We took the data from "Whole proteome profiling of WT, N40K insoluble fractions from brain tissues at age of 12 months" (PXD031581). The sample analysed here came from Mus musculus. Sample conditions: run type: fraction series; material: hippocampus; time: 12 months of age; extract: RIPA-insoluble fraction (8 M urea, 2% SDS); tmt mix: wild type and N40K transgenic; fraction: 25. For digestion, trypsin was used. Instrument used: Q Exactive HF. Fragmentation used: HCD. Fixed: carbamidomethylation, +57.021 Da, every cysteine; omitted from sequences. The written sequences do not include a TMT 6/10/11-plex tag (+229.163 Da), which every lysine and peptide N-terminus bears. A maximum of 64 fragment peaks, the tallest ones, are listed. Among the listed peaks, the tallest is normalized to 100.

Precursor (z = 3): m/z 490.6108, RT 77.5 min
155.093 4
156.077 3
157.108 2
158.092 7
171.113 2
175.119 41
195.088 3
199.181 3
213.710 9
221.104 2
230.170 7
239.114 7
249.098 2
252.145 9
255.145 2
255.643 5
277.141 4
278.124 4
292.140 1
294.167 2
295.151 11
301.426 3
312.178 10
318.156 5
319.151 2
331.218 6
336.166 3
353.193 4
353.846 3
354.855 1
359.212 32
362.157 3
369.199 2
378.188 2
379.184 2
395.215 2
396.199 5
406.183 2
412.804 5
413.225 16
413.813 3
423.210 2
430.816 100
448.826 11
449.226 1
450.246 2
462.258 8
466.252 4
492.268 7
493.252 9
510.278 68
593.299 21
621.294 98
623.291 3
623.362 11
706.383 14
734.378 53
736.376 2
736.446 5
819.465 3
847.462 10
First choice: EMMLLLPTHR (99%)
Modifications: only the fixed ones | Calculated mass: 1468.8097 Da | Precursor error: +0.6 ppm | Share of listed intensity explained: 70% | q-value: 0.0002 | Protein match: Dedicator of cytokinesis protein 3 (Dock3, Q8CIQ7) | Protein positions: 1775-1784 | Precursor neutral mass: 1468.811 Da | Residues the ladder does not order: none
Matched peaks:
155.093 4 none
156.077 3 none
157.108 2 y1-H2O
158.092 7 y1-NH3
171.113 2 none
175.119 41 y1
195.088 3 none
199.181 3 none
213.710 9 none
221.104 2 int(TH-H2O)
230.170 7 tag ion
239.114 7 int(TH)
249.098 2 none
252.145 9 none
255.145 2 none
255.643 5 y4 2+
277.141 4 none
278.124 4 none
292.140 1 none
294.167 2 y2-H2O
295.151 11 y2-NH3
301.426 3 none
312.178 10 y2
318.156 5 int(PTH-H2O)
319.151 2 none
331.218 6 a1
336.166 3 int(PTH)
353.193 4 none
353.846 3 none
354.855 1 none
359.212 32 b1
362.157 3 none
369.199 2 none
378.188 2 none
379.184 2 none
395.215 2 y3-H2O
396.199 5 y3-NH3
406.183 2 none
412.804 5 none
413.225 16 y3
413.813 3 none
423.210 2 none
430.816 100 none
448.826 11 none
449.226 1 none
450.246 2 none
462.258 8 a2
466.252 4 none
492.268 7 y4-H2O
493.252 9 y4-NH3
510.278 68 y4
593.299 21 a3
621.294 98 b3
623.291 3 none
623.362 11 y5
706.383 14 a4
734.378 53 b4
736.376 2 none
736.446 5 y6
819.465 3 a5
847.462 10 b5